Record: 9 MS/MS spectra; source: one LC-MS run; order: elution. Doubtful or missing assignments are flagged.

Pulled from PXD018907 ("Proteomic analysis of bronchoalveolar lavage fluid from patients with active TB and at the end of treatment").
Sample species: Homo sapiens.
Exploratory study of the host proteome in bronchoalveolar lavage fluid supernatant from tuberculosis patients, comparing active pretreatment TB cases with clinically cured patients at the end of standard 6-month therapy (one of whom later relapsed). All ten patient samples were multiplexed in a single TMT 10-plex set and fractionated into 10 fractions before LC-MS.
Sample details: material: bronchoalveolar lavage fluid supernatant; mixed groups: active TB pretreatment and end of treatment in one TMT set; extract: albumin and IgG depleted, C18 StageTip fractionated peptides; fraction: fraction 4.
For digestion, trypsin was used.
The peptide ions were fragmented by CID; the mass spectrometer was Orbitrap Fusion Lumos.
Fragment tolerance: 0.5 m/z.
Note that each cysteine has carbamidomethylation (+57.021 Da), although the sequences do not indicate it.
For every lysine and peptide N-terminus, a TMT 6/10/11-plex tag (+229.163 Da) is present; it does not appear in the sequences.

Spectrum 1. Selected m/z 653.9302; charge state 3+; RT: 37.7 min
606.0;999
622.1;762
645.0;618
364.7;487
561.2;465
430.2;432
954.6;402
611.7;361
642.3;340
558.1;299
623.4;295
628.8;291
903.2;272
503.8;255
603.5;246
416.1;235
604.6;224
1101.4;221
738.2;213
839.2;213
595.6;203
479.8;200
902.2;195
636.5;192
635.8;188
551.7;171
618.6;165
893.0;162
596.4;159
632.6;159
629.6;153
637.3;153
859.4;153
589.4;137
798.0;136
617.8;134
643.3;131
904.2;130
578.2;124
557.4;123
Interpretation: HSNCMFDTCNCER
Estimated probability: 99%
Mods: only the fixed ones; Error: -0.4 ppm; Intensity explained: 32%; Taxon: Homo sapiens; Observed mass: 1958.769 Da
Peaks accounted for:
- b4^2, 364.7
- b7^2, 561.2
- b5^2, 430.2
- y7, 954.6
- b8^2, 611.7
- b6^2, 503.8
- y8, 1101.4
- y5, 738.2
- y6, 839.2
- y8^2, 551.7
- b5, 859.4
- y4, 578.2

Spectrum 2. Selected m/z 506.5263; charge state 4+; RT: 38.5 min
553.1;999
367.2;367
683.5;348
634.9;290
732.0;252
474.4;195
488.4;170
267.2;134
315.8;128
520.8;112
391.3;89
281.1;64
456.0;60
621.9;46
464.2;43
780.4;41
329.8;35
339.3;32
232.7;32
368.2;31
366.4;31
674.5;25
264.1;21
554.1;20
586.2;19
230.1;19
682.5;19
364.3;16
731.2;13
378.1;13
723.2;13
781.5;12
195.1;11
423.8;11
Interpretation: HPPPPPFQN(+0.98)QQRPPR
Estimated probability: 85%
Not ruled out: HPPPPPFQ(+0.98)NQQRPPR (prob. 5%)
Mods: deamidation on N9; Error: +0.5 ppm; Intensity explained: 81%; Taxon: Homo sapiens; Observed mass: 2022.076 Da
Peaks accounted for (first sequence):
- y14^3, 553.1
- b1, 367.2
- y11^2, 683.5
- y10^2, 634.9
- y12^2, 732.0
- y12^3, 488.4
- y13^3, 520.8
- y6^2 or y9^3, 391.3
- b3^2, 281.1
- y11^3, 456.0
- b9^2, 621.9
- b2, 464.2
- y13^2, 780.4
- b4^2, 329.8
- a1, 339.3
- b2^2, 232.7
- b1 M+1, 368.2

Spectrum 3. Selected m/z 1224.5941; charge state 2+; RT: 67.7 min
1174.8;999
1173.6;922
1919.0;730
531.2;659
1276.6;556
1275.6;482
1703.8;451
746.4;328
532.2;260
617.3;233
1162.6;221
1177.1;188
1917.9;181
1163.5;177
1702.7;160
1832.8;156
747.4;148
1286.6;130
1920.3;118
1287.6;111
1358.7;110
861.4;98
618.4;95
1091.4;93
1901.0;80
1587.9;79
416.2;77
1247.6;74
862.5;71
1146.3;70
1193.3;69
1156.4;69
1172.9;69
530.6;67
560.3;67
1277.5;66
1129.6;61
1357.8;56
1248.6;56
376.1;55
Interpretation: WN(+0.98)NTGCQALPSQDEGPSK
Estimated probability: 85%
Not ruled out: WNNTGCQ(+0.98)ALPSQDEGPSK (prob. 10%)
Mods: deamidation on N2; Error: -2.3 ppm; Intensity explained: 54%; Taxon: Homo sapiens; Observed mass: 2447.174 Da
Peaks accounted for (first sequence):
- y9, 1173.6
- b2, 531.2
- b9, 1275.6
- y5, 746.4
- b2 M+1, 532.2
- y4, 617.3
- b8, 1162.6
- y16, 1917.9
- b8 M+1, 1163.5
- b13 or y14, 1702.7
- y5 M+1, 747.4
- y10, 1286.6
- y10 M+1, 1287.6
- y6, 861.4
- y4 M+1, 618.4
- b7, 1091.4
- b1, 416.2
- a9, 1247.6
- y9-17, 1156.4
- y3, 560.3
- y11, 1357.8
- y1, 376.1

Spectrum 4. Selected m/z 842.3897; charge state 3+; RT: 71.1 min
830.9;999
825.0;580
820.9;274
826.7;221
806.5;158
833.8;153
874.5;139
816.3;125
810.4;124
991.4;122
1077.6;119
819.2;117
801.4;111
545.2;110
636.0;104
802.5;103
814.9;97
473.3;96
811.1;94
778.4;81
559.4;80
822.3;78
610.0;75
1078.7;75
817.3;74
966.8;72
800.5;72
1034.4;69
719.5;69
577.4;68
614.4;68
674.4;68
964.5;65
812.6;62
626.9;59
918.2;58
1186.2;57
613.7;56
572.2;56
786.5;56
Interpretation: LSDAGQYLCQAGDDSNSNK plus an aluminium ion in place of three protons (+23.958 Da), site not determined
Estimated probability: 40%
Observed mass: 2524.147 Da
Peaks accounted for:
- b14^2, 874.5
- y16^2, 991.4
- b8, 1077.6
- b6, 801.4
- b3, 545.2
- y10-18^2, 636.0
- y2-17, 473.3
- y5, 778.4
- y3-18, 559.4
- b8 M+1, 1078.7
- y3, 577.4
- b7, 964.5

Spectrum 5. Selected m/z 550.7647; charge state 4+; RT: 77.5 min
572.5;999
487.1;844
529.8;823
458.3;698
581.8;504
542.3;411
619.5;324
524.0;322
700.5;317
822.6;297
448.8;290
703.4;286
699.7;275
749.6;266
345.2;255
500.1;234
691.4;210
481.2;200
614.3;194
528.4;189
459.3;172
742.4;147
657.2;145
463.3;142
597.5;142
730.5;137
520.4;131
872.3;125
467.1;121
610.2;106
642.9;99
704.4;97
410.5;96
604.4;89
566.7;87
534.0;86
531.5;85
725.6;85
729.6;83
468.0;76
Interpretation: VVSGMVNCNDDQGVLLGR with a calcium ion in place of two protons (+37.947 Da); the site is not settled
Estimated probability: 40%
Observed mass: 2199.030 Da
Peaks accounted for:
- y4, 458.3
- b13^2, 822.6
- b5, 703.4
- y12^2, 699.7
- y13^2, 749.6
- y3, 345.2
- y6, 614.3
- y4 M+1, 459.3
- y7, 742.4
- y11^2, 642.9
- b5 M+1, 704.4

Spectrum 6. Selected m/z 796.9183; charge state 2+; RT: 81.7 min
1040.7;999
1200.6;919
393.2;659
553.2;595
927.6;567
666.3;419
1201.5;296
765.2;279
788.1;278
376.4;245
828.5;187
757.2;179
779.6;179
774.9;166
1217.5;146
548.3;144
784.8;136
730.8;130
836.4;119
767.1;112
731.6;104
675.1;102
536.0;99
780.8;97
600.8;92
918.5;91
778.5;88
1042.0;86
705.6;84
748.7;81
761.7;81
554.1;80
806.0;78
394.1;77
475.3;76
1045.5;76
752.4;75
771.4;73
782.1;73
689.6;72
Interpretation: GVAGGSVAVLCPYN
Estimated probability: 90%
Mods: only the fixed ones; Error: -0.7 ppm; Intensity explained: 63%; Taxon: Homo sapiens; Observed mass: 1591.822 Da
Peaks accounted for:
- b10, 1040.7
- b11, 1200.6
- y3, 393.2
- y4, 553.2
- b9, 927.6
- y5, 666.3
- b11 M+1, 1201.5
- precursor-18^2, 788.1
- b8, 828.5
- y7, 836.4
- y8-17, 918.5
- y4 M+1, 554.1
- y3 M+1, 394.1

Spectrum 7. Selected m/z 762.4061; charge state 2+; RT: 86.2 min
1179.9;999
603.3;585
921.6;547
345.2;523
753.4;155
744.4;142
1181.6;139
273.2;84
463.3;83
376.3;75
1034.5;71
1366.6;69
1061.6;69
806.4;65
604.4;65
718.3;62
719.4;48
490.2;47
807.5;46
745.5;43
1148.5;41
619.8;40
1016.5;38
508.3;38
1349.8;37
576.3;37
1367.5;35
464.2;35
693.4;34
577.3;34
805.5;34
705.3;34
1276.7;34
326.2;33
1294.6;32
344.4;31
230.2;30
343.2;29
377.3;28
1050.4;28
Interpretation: N(+0.98)YGQLDIFPAR
Estimated probability: 99%
Mods: deamidation on N1; Error: -0.4 ppm; Intensity explained: 52%; Taxon: Homo sapiens; Observed mass: 1522.798 Da
Peaks accounted for:
- y5, 603.3
- b6, 921.6
- b1, 345.2
- precursor-18^2, 753.4
- b8, 1181.6
- b7, 1034.5
- b5, 806.4
- y5 M+1, 604.4
- y6, 718.3
- b2, 508.3
- b10, 1349.8
- b4, 693.4
- y3-17, 326.2
- y3, 343.2

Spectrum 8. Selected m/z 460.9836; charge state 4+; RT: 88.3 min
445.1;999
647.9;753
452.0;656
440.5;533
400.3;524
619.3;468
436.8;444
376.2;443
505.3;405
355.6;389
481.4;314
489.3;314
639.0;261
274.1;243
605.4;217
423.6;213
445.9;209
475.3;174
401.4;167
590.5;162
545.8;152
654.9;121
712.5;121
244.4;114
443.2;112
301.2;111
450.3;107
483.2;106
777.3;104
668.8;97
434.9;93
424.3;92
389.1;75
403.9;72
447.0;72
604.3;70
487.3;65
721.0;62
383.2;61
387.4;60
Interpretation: AVM(+15.99)DDFAAFVEK with an aluminium ion in place of three protons (+23.958 Da) (unlocalised)
Estimated probability: 90%
Taxon: Homo sapiens; Observed mass: 1839.905 Da
Peaks accounted for:
- y9^2, 647.9
- b2, 400.3
- b9^2, 619.3
- y1, 376.2
- y2, 505.3
- y9-18^2, 639.0
- b2 M+1, 401.4
- y8^2, 590.5
- b8^2, 545.8
- y10-18^2, 712.5
- b1, 301.2
- b10^2, 668.8
- y3, 604.3
- y2-18, 487.3

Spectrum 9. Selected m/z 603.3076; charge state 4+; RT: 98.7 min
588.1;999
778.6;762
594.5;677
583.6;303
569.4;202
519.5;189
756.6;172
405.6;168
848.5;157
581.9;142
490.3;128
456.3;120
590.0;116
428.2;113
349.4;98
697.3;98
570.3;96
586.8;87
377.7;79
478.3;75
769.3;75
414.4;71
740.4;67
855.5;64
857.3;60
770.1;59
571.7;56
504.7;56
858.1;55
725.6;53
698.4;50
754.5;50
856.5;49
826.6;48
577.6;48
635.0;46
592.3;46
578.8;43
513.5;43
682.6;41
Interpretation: ILLQGTPVAQMTEDAVDAER plus an aluminium ion in place of three protons (+23.958 Da), site not determined
Estimated probability: 40%
Observed mass: 2409.201 Da
Peaks accounted for:
- y14^2, 778.6
- b3, 569.4
- y16-18^2, 848.5
- y4, 490.3
- b2, 456.3
- b6^2 or a2, 428.2
- b4^2, 349.4
- b4, 697.3
- b3 M+1, 570.3
- b6, 855.5
- y16^2, 857.3
- b4 M+1, 698.4
- b5, 754.5